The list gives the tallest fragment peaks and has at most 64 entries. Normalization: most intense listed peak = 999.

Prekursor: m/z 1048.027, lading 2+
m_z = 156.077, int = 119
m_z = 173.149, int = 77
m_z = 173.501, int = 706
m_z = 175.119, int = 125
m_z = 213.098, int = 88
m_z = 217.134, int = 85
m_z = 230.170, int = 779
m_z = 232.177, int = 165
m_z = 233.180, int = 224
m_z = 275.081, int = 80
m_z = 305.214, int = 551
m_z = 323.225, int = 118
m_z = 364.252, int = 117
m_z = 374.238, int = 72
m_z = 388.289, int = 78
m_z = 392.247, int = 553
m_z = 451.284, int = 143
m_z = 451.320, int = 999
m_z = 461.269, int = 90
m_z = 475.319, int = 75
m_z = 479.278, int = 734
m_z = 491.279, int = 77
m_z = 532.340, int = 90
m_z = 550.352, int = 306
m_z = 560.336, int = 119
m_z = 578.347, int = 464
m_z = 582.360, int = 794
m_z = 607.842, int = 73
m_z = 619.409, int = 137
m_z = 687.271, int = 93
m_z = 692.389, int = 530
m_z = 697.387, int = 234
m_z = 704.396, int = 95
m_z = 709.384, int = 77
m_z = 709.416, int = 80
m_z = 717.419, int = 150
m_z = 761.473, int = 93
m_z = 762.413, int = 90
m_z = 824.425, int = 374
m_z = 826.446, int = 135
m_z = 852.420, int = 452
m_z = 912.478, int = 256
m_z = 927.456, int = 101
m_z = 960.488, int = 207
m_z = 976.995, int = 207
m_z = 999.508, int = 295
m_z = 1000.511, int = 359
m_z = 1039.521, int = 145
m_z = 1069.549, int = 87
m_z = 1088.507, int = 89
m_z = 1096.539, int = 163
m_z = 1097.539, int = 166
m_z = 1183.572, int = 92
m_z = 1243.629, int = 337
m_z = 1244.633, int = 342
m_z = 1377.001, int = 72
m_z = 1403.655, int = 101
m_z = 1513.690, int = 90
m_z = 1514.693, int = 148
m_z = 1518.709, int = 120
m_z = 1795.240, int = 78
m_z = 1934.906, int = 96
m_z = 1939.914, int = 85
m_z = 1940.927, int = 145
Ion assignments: 451.320 -> y1, 582.360 -> y2, 479.278 -> b2, 392.247 -> b1, 305.214 -> whole tag, 692.389 -> b4, 578.347 -> b3, 852.420 -> b5, 824.425 -> a5, 1000.511 -> y6 isotope, 1244.633 -> y8 isotope, 1243.629 -> y8, 550.352 -> a3, 999.508 -> y6, 912.478 -> y5, 697.387 -> y3, 1097.539 -> b7 isotope, 1096.539 -> b7, 1514.693 -> b11 isotope, 1039.521 -> prec-NH3 2+, 451.284 -> a2, 560.336 -> b3-H2O, 364.252 -> a1, 1403.655 -> y9, 1183.572 -> b8, 461.269 -> b2-H2O, 1513.690 -> b11, 275.081 -> int NC(+57.02)
Assignment: (+304.21)-SSVNC(+57.02)PFSSQDMK(+304.21)
Posterior probability: 0.99
Molecular formula: C76[13C]14H145N19[15N]4O29S2
Calculated mass: 2094.0371 Da
Cleavages seen: 10 of 12
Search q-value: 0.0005
Precursor neutral mass: 2094.039 Da
Order taken from the database: P6-F7, S9-Q10

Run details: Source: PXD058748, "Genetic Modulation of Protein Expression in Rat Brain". Derived from Rattus norvegicus. Sample details: material: whole brain. The digestion used trypsin. Which instrument and fragmentation? Orbitrap Fusion and HCD.